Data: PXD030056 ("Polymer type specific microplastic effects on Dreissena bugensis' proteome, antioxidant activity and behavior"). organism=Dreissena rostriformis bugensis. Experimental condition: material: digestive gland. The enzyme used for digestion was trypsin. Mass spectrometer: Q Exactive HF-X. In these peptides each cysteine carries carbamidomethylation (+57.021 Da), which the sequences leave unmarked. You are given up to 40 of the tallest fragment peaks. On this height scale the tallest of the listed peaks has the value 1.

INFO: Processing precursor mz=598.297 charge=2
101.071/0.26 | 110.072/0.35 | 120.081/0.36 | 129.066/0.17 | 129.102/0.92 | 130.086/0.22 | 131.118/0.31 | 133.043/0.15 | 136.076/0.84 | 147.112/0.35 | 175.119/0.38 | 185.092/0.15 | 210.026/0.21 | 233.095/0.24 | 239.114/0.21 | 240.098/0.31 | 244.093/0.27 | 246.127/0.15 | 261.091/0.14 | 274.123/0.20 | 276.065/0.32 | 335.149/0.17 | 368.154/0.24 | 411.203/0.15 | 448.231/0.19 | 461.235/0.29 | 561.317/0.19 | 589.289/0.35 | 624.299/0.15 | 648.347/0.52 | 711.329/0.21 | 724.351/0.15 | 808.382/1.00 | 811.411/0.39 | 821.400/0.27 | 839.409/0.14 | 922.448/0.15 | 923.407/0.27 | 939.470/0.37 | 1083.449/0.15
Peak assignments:
136.076  Y immonium
648.347  y5
811.411  y6
175.119  y1
939.470  y7
589.289  parent-H2O^2+
240.098  b2-NH3
461.235  y7-H2O^2+
101.071  a1
368.154  b3-NH3
239.114  b2-H2O
274.123  internal LC
448.231  y3
561.317  y4
335.149  y2
133.043  C(cam) immonium
246.127  internal LC-CO
922.448  y7-NH3
ID: QQQYSLLCR
Assignment confidence: 99%
Modified residues: only the fixed ones
Calculated monoisotopic mass: 1194.5815 Da
Share of listed intensity explained: 45%
Cleavages seen: 7 of 8
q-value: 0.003
Measured neutral mass: 1194.579 Da
Stretches of unproven order: none